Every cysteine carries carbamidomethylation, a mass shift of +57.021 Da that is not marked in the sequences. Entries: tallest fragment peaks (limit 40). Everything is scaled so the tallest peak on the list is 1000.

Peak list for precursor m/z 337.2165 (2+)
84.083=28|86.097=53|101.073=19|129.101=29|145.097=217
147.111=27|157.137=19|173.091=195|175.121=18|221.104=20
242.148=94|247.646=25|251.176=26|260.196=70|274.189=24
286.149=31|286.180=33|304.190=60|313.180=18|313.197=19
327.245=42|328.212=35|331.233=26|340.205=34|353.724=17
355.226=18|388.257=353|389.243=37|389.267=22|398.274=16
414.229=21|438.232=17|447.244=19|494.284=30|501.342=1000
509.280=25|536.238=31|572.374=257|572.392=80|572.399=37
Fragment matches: 147.111 (y1+); 260.196 (y2+); 331.233 (y3+); 388.257 (y4+); 501.342 (y5+); 251.176 (y5++); 572.374 (y6+); 173.091 (b2+); 286.180 (b3+); 414.229 (b5+); 129.101 (y1-H2O+); 145.097 (a2+); 328.212 (parent-H2O++); 242.148 (internal-AIG); 86.097 (L/I immonium)
Candidate: TAIGALK (confident, 99%)
Precursor mass error: +2.1 ppm | Explained intensity: 78% | Backbone bonds with an ion: 6 of 6 | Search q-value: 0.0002 | Source protein: 26S proteasome non-ATPase regulatory subunit 13 (PSMD13, Q9UNM6) | Taxon: Homo sapiens | Neutral mass: 672.418 Da | Order not fixed by the main ion series: none

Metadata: This one is from Homo sapiens. The sample: strain: 414C2 induced pluripotent stem cell line; material: cells. The protein sample was treated with trypsin for digestion. Mass spectrometer: TripleTOF 5600.